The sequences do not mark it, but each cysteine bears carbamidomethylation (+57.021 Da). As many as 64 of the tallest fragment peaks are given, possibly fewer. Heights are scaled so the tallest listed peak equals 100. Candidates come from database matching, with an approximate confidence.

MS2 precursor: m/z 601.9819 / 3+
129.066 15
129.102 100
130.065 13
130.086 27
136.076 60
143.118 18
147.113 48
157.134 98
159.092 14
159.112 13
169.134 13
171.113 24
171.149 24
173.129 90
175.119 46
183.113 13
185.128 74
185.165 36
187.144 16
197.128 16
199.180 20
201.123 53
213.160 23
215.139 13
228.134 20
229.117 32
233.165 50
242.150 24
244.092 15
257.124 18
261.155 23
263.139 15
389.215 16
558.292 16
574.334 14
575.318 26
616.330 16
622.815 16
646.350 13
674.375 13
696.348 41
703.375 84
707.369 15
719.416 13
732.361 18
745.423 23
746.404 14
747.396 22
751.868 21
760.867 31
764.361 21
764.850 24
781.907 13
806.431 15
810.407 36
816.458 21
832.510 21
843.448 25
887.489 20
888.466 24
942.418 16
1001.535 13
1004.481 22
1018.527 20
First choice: ALVEFENLDQKQVDR, confident, 99%
Mods: none; Elemental formula: C78H126N22O27; Calculated monoisotopic mass: 1802.9163 Da; Mass error: +4.2 ppm; Bond coverage: 9 of 14; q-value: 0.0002; Observed mass: 1802.924 Da
Fragment annotation: 157.134 -> a2 | 175.119 -> y1 | 185.128 -> b2 | 389.215 -> y3 | 558.292 -> y9^2+ | 622.815 -> y10^2+ | 696.348 -> y11^2+ | 751.868 -> y12-H2O^2+ | 760.867 -> y12^2+ | 810.407 -> y13^2+ | 888.466 -> y7 | 1001.535 -> y8

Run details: Proteolysis was carried out with trypsin.